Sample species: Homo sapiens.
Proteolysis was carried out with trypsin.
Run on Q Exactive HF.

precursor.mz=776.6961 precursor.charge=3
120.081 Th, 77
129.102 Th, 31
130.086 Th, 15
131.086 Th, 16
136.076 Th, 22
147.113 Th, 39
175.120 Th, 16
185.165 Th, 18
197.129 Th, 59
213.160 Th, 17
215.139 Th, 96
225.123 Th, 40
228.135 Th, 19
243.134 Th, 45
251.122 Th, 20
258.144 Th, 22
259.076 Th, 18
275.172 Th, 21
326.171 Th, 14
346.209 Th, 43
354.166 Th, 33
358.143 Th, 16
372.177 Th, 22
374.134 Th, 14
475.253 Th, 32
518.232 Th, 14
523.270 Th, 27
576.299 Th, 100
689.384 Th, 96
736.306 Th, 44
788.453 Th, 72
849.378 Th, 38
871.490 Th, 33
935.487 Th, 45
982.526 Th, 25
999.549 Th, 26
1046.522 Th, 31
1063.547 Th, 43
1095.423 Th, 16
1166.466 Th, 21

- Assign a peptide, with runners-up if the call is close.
  ELEFDTNMDAVQM(ox)VITEAQK (secure, 99%)

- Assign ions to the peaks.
  m/z 147.113: y1
m/z 275.172: y2
m/z 346.209: y3
m/z 475.253: y4
m/z 576.299: y5
m/z 689.384: y6
m/z 788.453: y7
m/z 935.487: y8
m/z 1063.547: y9
m/z 243.134: b2
m/z 372.177: b3
m/z 1095.423: b9
m/z 1166.466: b10
m/z 129.102: y1-H2O
m/z 130.086: y1-NH3
m/z 258.144: y2-NH3
m/z 871.490: y8-CH4SO
m/z 999.549: y9-CH4SO
m/z 1046.522: y9-NH3
m/z 523.270: y9-H2O++
m/z 225.123: b2-H2O
m/z 354.166: b3-H2O
m/z 215.139: a2
m/z 185.165: internal VI-CO
m/z 213.160: internal VI
m/z 228.135: internal VQ
m/z 120.081: immonium F